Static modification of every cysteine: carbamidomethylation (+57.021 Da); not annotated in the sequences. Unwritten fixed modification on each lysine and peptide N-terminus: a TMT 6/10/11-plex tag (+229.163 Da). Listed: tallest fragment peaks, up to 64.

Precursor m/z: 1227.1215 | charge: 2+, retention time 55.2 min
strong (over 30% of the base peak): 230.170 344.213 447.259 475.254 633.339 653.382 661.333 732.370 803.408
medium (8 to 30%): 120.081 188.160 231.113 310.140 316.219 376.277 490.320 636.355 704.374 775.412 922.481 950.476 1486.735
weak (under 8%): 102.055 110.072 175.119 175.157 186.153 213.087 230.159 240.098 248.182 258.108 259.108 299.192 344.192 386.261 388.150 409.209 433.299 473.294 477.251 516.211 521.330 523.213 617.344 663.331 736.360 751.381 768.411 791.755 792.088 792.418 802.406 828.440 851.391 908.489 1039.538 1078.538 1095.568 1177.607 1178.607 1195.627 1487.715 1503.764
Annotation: Imm-F 120.08, internal-PD 213.09, whole tag 230.17, internal-PPD 310.14, a1 316.22, b1 344.21, internal-PPDV 409.21, a2 447.26, y2-17 473.29, b2 475.25, y2 490.32, internal-YK 521.33, a3 633.34, y3-17 636.36, y3 653.38, b3 661.33, a4 704.37, b4 732.37, y4-17 751.38, y4 768.41, a5 775.41, b5 803.41, a6 922.48, b6 950.48, y8-17 1078.54, y8 1095.57, y9-17 1177.61, y9-17 M+1 1178.61, y12-17 1486.74, y12 1503.76
Peptide call: NMWAAFPPDVGGNVDYKN
Est. probability: 99%
Competing matches: none close
Bond coverage: 10 of 17; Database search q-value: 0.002; Precursor neutral mass: 2452.228 Da; Specificity: one end was not made by the enzyme

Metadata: In terms of species, the sample is from Mus musculus. Proteins were digested with trypsin. Data were collected with HCD fragmentation on Q Exactive.